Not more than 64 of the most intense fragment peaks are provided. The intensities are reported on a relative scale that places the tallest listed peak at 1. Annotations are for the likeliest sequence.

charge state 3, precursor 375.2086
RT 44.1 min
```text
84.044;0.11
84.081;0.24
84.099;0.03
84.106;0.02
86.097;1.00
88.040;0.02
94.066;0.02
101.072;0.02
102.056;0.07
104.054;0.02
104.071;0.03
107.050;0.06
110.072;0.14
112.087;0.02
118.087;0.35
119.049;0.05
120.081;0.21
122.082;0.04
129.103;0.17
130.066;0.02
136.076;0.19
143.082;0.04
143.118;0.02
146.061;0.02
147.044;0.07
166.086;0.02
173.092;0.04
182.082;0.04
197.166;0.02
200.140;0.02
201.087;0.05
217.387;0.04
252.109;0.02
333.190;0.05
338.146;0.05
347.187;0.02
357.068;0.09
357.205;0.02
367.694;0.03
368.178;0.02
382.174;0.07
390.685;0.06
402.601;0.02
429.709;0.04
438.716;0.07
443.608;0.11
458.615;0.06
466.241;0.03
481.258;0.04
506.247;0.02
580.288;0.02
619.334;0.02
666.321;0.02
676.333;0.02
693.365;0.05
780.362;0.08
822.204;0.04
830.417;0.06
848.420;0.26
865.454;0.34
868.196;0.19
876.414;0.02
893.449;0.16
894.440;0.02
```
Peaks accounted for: 118.087: y1 +V; 201.087: b2 +AE; 338.146: b3 +H; 466.241: b4 +K; 666.321: b6 +AE; 780.362: b7 +N; 390.685: b7++; 893.449: b8 +L; 382.174: b7-NH3++; 876.414: b8-NH3; 438.716: b8-NH3++; 173.092: a2; 865.454: a8; 200.140: int. KA; 84.044: Imm-E-H2O; 84.081: Imm-K-NH3; 86.097: Imm-L/I; 102.056: Imm-E; 110.072: Imm-H
Candidate: AEHKAENLLV (confidence 99%)
PTMs: none; Formula: C49H82N14O16; Share of listed intensity explained: 55%; Bond coverage: 7 of 9; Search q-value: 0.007; Source protein: Dedicator of cytokinesis protein 10 (DOCK10, Q96BY6); Location: 100-109; Neutral mass: 1122.604 Da; Stretches of unproven order: A1-E2, A5-E6

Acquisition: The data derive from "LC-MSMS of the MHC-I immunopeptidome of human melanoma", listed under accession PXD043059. Material from Homo sapiens was analysed. The peptides were measured without protease digestion. The experiment used orbitrap as its mass spectrometer.